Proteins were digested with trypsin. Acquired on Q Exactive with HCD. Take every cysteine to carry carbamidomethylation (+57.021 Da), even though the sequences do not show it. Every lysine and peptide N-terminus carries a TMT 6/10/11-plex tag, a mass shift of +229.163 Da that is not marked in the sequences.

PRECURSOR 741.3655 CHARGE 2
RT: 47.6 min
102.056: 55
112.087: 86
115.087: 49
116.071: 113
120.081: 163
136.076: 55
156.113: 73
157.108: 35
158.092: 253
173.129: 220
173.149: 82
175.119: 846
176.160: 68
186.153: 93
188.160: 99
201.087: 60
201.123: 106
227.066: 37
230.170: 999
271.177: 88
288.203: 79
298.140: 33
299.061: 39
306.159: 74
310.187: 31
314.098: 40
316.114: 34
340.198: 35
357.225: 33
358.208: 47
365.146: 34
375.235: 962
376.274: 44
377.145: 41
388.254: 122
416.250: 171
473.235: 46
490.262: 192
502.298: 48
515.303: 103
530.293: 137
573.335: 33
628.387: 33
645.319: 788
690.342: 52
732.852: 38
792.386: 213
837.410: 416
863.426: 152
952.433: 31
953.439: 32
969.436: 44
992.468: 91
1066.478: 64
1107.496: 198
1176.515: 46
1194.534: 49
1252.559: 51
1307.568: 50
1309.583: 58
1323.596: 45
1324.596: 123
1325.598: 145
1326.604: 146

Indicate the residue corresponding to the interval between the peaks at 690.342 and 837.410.
Here the gap is 147.068, a match for phenylalanine (F) with its residue mass of 147.068.

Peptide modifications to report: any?
None to report.

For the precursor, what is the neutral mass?
Using (m/z − 1.00728) × 2, the mass is 1480.716 Da.

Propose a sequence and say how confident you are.
  WNDFAEDSLR	99%

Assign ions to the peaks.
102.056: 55 immonium E
112.087: 86 immonium R-NH3
115.087: 49 unassigned
116.071: 113 unassigned
120.081: 163 immonium F
136.076: 55 unassigned
156.113: 73 unassigned
157.108: 35 y1-H2O
158.092: 253 y1-NH3
173.129: 220 int SL-CO
173.149: 82 unassigned
175.119: 846 y1
176.160: 68 unassigned
186.153: 93 unassigned
188.160: 99 unassigned
201.087: 60 int AE
201.123: 106 int SL
227.066: 37 unassigned
230.170: 999 tag ion
271.177: 88 y2-NH3
288.203: 79 y2
298.140: 33 unassigned
299.061: 39 unassigned
306.159: 74 unassigned
310.187: 31 unassigned
314.098: 40 unassigned
316.114: 34 int AED
340.198: 35 unassigned
357.225: 33 y3-H2O
358.208: 47 y3-NH3
365.146: 34 unassigned
375.235: 962 y3
376.274: 44 unassigned
377.145: 41 int NDF
388.254: 122 a1
416.250: 171 b1
473.235: 46 y4-NH3
490.262: 192 y4
502.298: 48 a2
515.303: 103 unassigned
530.293: 137 b2
573.335: 33 unassigned
628.387: 33 unassigned
645.319: 788 b3
690.342: 52 y6
732.852: 38 p-NH3²⁺
792.386: 213 b4
837.410: 416 y7
863.426: 152 b5
952.433: 31 y8
953.439: 32 y8 isotope
969.436: 44 unassigned
992.468: 91 b6
1066.478: 64 y9
1107.496: 198 b7
1176.515: 46 b8-H2O
1194.534: 49 b8
1252.559: 51 unassigned
1307.568: 50 unassigned
1309.583: 58 unassigned
1323.596: 45 unassigned
1324.596: 123 unassigned
1325.598: 145 unassigned
1326.604: 146 unassigned